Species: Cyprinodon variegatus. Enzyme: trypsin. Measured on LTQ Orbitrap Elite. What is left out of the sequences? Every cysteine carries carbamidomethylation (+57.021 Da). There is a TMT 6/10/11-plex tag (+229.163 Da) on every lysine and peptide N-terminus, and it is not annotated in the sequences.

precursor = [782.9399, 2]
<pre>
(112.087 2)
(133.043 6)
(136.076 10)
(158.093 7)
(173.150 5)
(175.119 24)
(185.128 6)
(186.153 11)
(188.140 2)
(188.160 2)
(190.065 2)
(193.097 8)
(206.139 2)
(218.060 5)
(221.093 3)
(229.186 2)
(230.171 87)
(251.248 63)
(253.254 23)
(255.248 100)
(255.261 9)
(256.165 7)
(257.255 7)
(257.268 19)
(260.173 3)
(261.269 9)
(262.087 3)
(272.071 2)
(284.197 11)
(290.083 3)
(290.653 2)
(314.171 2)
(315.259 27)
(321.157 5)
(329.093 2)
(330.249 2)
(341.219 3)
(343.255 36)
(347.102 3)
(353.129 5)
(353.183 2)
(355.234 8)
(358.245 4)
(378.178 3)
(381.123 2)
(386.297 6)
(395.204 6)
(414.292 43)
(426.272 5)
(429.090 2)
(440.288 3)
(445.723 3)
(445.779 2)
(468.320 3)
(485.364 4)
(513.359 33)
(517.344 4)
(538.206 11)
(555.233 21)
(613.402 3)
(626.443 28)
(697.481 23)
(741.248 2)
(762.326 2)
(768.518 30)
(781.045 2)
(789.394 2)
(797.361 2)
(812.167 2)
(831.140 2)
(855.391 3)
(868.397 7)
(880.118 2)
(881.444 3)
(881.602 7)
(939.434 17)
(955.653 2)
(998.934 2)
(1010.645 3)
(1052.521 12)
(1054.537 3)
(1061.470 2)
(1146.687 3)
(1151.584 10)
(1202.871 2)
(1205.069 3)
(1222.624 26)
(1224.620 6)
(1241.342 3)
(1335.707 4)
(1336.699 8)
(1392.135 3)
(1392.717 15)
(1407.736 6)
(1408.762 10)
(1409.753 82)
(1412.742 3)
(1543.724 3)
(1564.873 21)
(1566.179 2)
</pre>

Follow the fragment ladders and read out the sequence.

The neutral mass of the precursor (m/z 782.9399, 2+) is 1563.865 Da.

y-ion series, C-terminus onward, starting at 19.018 (water plus a proton):
y1 175.119: +156.101 = R
y3 395.204: +220.085 = a gap (could be G + Y, in either order)
y4 555.233: +160.029 = C(+57.02)
y6 797.361: +242.128 = a gap (could be E + L/I, in either order)
y7 868.397: +71.036 = A
y8 939.434: +71.037 = A
y9 1052.521: +113.087 = L/I
y10 1151.584: +99.063 = V
y11 1222.624: +71.040 = A
The whole peptide (MH+) lies 342.25 above the last y ion, matching L/I with the terminal +229.16

b ladder from the N-terminus, baseline proton = 1.007:
b1 343.255: +342.248 = L/I with the terminal +229.16
b2 414.292: +71.037 = A
b3 513.359: +99.067 = V
b4 626.443: +113.084 = L/I
b5 697.481: +71.038 = A
b6 768.518: +71.037 = A
b7 881.602: +113.084 = L/I
b8 1010.645: +129.043 = E

Combined: LAVLAALEC[gap 220.085]R. These steps give only the mass of each gap. L = Leu or Ile.

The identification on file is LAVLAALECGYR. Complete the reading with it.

220.085 = GY (calculated 220.085)
The whole peptide comes to 1563.865 Da, against 1563.865 measured.

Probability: 99%
Peak annotations: 112.087 [imm(R-NH3)], 133.043 [imm(C(cam))], 136.076 [imm(Y)], 158.093 [y1-NH3], 175.119 [y1], 230.171 [whole tag], 256.165 [int. LAA], 284.197 [int. AVL], 314.171 [int. ALE], 315.259 [a1], 321.157 [y2-NH3], 329.093 [int. ECG-H2O], 343.255 [b1], 347.102 [int. ECG], 355.234 [int. AVLA], 378.178 [y3-NH3], 381.123 [int. CGY], 386.297 [a2], 395.204 [y3], 414.292 [b2], 485.364 [a3], 513.359 [b3], 538.206 [y4-NH3], 555.233 [y4], 626.443 [b4], 697.481 [b5], 768.518 [b6], 797.361 [y6], 868.397 [y7], 881.602 [b7], 939.434 [y8], 1010.645 [b8], 1052.521 [y9], 1151.584 [y10], 1222.624 [y11], 1564.873 [prec]